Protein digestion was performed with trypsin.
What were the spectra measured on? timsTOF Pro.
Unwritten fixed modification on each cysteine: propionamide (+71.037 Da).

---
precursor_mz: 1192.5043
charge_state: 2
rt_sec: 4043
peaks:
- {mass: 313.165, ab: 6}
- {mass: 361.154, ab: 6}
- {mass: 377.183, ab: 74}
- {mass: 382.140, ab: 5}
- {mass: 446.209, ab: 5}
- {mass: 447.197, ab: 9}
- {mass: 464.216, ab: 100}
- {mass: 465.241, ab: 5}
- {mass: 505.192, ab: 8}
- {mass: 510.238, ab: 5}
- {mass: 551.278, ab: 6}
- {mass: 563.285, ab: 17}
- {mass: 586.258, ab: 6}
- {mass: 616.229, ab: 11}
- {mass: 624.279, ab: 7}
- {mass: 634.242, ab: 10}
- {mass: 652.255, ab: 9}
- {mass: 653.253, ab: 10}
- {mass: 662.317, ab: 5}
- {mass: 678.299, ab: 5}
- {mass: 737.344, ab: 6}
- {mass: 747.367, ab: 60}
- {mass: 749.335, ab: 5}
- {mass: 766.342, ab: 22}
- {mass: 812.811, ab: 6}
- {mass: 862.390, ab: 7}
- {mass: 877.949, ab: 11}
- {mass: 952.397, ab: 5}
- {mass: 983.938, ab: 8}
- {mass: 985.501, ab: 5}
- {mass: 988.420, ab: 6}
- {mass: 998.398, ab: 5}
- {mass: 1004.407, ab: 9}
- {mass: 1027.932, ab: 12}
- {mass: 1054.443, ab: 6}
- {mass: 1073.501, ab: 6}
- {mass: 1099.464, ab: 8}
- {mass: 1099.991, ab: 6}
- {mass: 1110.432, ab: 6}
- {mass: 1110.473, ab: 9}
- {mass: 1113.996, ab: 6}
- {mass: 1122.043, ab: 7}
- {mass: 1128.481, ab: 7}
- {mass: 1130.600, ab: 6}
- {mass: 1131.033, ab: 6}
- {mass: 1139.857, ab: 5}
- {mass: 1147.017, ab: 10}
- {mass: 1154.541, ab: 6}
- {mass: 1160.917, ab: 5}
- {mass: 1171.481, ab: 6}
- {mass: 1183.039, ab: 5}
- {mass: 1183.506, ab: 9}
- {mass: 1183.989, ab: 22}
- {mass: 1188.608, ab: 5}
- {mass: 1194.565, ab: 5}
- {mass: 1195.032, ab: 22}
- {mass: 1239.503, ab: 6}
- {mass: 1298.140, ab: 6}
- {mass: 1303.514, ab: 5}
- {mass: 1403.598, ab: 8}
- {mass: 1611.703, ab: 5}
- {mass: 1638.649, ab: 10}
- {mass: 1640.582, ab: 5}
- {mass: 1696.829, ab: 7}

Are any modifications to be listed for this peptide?
None to report.

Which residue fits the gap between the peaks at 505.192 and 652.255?
Here the gap is 147.063, a match for phenylalanine (F) with its residue mass of 147.068.

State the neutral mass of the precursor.
2382.994 Da, which is the difference m/z − 1.00728 multiplied by 2.

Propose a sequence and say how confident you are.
{"GEGSSSFLSETCHEDPSVSPNF": "very strong, 99%"}

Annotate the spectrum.
464.22 [y4] | 377.18 [y3] | 747.37 [y7] | 1183.99 [prec-NH3^2+] | 563.29 [y5] | 634.24 [b7-H2O] | 652.26 [b7] | 1004.41 [b19^2+] | 1110.47 [y10-H2O] | 1183.51 [prec-H2O^2+] | 983.94 [y17^2+] | 1403.60 [y12] | 505.19 [b6] | 1099.46 [y20^2+] | 862.39 [y8] | 1128.48 [y10] | 446.21 [y4-H2O]

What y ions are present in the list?
y3, y4, y5, y7, y8, y10, y12, y17 and y20.